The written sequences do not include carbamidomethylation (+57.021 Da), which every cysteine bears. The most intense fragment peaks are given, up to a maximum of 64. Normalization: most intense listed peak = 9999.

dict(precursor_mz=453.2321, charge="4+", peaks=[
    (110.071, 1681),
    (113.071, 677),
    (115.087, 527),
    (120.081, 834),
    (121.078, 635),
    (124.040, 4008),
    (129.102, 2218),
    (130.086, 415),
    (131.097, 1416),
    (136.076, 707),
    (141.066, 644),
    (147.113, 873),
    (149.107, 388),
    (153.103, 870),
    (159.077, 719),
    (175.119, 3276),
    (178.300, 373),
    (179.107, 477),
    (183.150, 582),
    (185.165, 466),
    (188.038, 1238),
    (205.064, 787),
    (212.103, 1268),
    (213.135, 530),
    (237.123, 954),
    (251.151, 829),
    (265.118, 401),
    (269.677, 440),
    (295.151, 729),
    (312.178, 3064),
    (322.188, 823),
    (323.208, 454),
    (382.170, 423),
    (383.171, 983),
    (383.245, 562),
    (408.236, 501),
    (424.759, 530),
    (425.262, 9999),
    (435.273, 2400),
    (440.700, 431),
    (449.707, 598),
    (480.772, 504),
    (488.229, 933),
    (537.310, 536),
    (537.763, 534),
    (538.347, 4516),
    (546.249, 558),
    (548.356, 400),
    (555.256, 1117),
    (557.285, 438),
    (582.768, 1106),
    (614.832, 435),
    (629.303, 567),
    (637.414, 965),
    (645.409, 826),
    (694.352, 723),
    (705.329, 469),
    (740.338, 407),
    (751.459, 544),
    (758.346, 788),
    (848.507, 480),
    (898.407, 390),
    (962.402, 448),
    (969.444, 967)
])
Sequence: GM[Oxidation]TYLHNEPNVIIHR
Confidence in the match: firm
PTMs: oxidation on M2 | Precursor error: +0.1 ppm | Explained intensity: 50% | Backbone bonds with an ion: 9 of 14 | Protein: Serine/threonine-protein kinase VIK (VIK, Q9XI87) | Taxon: Arabidopsis thaliana | Neutral mass: 1808.899 Da
Peak annotations: [(175.119, "y1 +R"), (312.178, "y2 +H"), (425.262, "y3 +I"), (213.135, "y3++"), (538.347, "y4 +I"), (269.677, "y4++"), (637.414, "y5 +V"), (751.459, "y6 +N"), (848.507, "y7 +P"), (424.759, "y7++"), (614.832, "y10++ +HNE"), (205.064, "b2 +GM[Oxidation]"), (962.402, "b8"), (295.151, "y2-NH3"), (408.236, "y3-NH3"), (141.066, "b2-CH4SO"), (898.407, "b8-CH4SO"), (212.103, "internal-PN"), (237.123, "internal-TY-CO"), (251.151, "internal-LH"), (265.118, "internal-TY"), (110.071, "imm H"), (136.076, "imm Y")]

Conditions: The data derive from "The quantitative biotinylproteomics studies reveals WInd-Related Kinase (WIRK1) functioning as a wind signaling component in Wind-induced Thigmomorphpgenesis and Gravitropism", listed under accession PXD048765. Biological source: Arabidopsis thaliana. The sample: material: aerial parts; treatment: wind 4 m/s for 5 min; genotype: MKK2-TurboID transgenic. The data come from Orbitrap Fusion Lumos.